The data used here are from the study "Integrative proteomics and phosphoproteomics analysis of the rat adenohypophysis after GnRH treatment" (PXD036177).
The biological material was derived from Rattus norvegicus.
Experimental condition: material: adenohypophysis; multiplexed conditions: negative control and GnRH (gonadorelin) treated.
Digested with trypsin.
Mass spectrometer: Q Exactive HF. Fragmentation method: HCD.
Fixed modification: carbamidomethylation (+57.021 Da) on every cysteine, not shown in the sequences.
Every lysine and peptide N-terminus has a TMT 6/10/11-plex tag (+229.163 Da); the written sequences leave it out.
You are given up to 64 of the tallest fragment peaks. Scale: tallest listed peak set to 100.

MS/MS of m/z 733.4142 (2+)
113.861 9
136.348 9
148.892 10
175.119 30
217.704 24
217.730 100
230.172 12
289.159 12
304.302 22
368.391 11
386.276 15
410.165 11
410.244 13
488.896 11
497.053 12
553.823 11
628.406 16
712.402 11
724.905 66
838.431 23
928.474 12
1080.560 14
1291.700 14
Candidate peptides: {"RIEHNQVANR": "98%"}
Mods: only the fixed ones | Chemical formula: C58[13C]4H105N22[15N]O18 | Calculated monoisotopic mass: 1464.8112 Da | Mass error: +1.8 ppm | Bonds covered: 5 of 9 | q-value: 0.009 | From protein: Thymopoietin, isoform CRA_c (Tmpo, A6IFV7) | Residues: 215-224 | Observed mass: 1464.814 Da | Residues the ladder does not order: I2-E3, H4-V7
Interpreted peaks:
precursor-NH3(2+) 724.905
y(1) 175.119
y(7) 838.431
b(3) 628.406
b(1) 386.276
y(9) 1080.560
b(9) 1291.700
y(2) 289.159
tag ion 230.172
b(7)(2+) 553.823